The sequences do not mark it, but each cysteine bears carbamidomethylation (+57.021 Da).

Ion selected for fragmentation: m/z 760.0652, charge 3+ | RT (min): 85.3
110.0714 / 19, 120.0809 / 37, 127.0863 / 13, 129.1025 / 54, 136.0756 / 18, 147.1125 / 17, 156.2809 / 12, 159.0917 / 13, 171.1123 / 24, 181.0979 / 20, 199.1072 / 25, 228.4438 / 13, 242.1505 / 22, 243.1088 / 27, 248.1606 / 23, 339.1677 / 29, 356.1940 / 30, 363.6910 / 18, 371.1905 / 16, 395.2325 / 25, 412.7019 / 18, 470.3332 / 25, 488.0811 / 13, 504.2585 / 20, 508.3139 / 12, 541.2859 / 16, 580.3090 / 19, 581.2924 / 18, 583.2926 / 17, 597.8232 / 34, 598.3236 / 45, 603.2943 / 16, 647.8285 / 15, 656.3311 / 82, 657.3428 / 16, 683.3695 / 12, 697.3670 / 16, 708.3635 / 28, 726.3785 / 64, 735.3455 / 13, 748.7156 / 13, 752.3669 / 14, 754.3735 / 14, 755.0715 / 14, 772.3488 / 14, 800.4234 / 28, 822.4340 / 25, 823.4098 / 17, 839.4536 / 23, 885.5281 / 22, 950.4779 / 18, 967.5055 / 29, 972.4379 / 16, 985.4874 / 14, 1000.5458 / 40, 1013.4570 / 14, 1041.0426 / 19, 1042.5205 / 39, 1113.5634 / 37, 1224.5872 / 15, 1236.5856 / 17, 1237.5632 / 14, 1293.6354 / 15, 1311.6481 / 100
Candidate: QNLLEQLQPTAGNAYELFTK, near certain
Chemical formula: C102H160N26O33 | Explained intensity: 65% | Bond coverage: 14 of 19 | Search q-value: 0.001 | Source protein: BCL2-antagonist/killer 1, isoform CRA_a (Bak1, A6JJK5) | Taxon: Rattus norvegicus | Precursor neutral mass: 2277.174 Da | Order not fixed by the main ion series: Q1-N2, L4-E5, P9-T10, N13-A14, Y15-E16
Peak assignments:
110.0714 / 19 = ?, 120.0809 / 37 = immonium F, 127.0863 / 13 = ?, 129.1025 / 54 = y1-H2O, 136.0756 / 18 = immonium Y, 147.1125 / 17 = y1, 156.2809 / 12 = ?, 159.0917 / 13 = ?, 171.1123 / 24 = PT-CO internal, 181.0979 / 20 = PT-H2O internal, 199.1072 / 25 = PT internal, 228.4438 / 13 = ?, 242.1505 / 22 = QL internal, 243.1088 / 27 = b2, 248.1606 / 23 = y2, 339.1677 / 29 = b3-NH3, 356.1940 / 30 = b3, 363.6910 / 18 = ?, 371.1905 / 16 = LEQ internal, 395.2325 / 25 = y3, 412.7019 / 18 = ?, 470.3332 / 25 = ?, 488.0811 / 13 = ?, 504.2585 / 20 = ?, 508.3139 / 12 = y4, 541.2859 / 16 = ?, 580.3090 / 19 = b5-H2O, 581.2924 / 18 = b5-NH3, 583.2926 / 17 = ?, 597.8232 / 34 = ?, 598.3236 / 45 = b5, 603.2943 / 16 = ?, 647.8285 / 15 = y12-NH3²⁺, 656.3311 / 82 = y12²⁺, 657.3428 / 16 = ?, 683.3695 / 12 = ?, 697.3670 / 16 = ?, 708.3635 / 28 = b6-H2O, 726.3785 / 64 = b6, 735.3455 / 13 = ?, 748.7156 / 13 = ?, 752.3669 / 14 = ?, 754.3735 / 14 = p-NH3³⁺, 755.0715 / 14 = ?, 772.3488 / 14 = ?, 800.4234 / 28 = y6, 822.4340 / 25 = b7-NH3, 823.4098 / 17 = ?, 839.4536 / 23 = b7, 885.5281 / 22 = ?, 950.4779 / 18 = b8-NH3, 967.5055 / 29 = b8, 972.4379 / 16 = ?, 985.4874 / 14 = y8, 1000.5458 / 40 = ?, 1013.4570 / 14 = ?, 1041.0426 / 19 = ?, 1042.5205 / 39 = y9, 1113.5634 / 37 = y10, 1224.5872 / 15 = ?, 1236.5856 / 17 = ?, 1237.5632 / 14 = ?, 1293.6354 / 15 = y12-H2O, 1311.6481 / 100 = y12

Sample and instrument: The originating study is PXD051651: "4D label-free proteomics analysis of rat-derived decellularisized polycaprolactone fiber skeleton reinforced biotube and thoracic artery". In terms of species, the sample is from Rattus norvegicus. Proteins were subjected to digestion with trypsin. Spectra were acquired by HCD fragmentation; the instrument was Orbitrap Fusion.